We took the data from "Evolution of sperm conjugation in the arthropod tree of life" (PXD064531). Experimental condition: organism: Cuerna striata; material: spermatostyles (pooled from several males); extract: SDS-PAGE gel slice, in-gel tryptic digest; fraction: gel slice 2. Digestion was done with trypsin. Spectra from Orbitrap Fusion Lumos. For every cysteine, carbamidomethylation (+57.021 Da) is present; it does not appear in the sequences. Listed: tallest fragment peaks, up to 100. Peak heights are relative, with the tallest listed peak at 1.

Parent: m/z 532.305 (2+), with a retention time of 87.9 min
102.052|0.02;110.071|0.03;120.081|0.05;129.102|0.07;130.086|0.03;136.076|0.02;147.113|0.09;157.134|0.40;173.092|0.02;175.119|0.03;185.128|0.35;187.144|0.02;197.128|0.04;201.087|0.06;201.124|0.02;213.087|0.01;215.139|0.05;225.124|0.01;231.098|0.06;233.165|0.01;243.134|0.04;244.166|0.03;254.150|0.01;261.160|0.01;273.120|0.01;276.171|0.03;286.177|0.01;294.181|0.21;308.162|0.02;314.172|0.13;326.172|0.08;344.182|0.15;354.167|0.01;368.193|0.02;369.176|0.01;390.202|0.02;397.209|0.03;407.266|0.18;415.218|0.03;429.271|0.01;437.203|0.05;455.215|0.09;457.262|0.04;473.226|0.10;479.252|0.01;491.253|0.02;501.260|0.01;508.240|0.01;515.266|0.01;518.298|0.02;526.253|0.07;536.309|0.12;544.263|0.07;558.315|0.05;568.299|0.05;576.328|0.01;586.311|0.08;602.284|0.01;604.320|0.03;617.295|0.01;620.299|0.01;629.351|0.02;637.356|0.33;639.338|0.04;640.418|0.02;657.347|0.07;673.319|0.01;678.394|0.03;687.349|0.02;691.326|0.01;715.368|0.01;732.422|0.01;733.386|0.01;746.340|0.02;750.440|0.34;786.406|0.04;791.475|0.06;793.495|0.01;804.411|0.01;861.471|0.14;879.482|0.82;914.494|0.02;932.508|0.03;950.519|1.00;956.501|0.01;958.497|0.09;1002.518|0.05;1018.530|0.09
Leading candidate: IAELTELFK
Confidence: very strong
Mods: none
Theoretical neutral mass: 1062.5961 Da
Explained intensity: 79%
Bond coverage: 8 of 8
Measured neutral mass: 1062.595 Da
Fragment assignments:
120.081,immonium F
129.102,y1-H2O
130.086,y1-NH3
147.113,y1
157.134,a2
173.092,internal AE-CO
185.128,b2
187.144,internal LT-CO
197.128,internal LT-H2O
201.087,internal AE
213.087,internal TE-H2O
215.139,internal LT
225.124,internal EL-H2O
231.098,internal TE
233.165,internal LF-CO
243.134,internal EL
261.160,internal LF
276.171,y2-H2O
286.177,a3
294.181,y2
314.172,b3
326.172,internal ELT-H2O
344.182,internal ELT
390.202,internal ELF
407.266,y3
415.218,internal AELT
473.226,internal ELTE
491.253,internal TELF
518.298,y4-H2O
536.309,y4
629.351,a6
637.356,y5
639.338,b6-H2O
657.347,b6
750.440,y6
861.471,y7-H2O
879.482,y7
932.508,y8-H2O
950.519,y8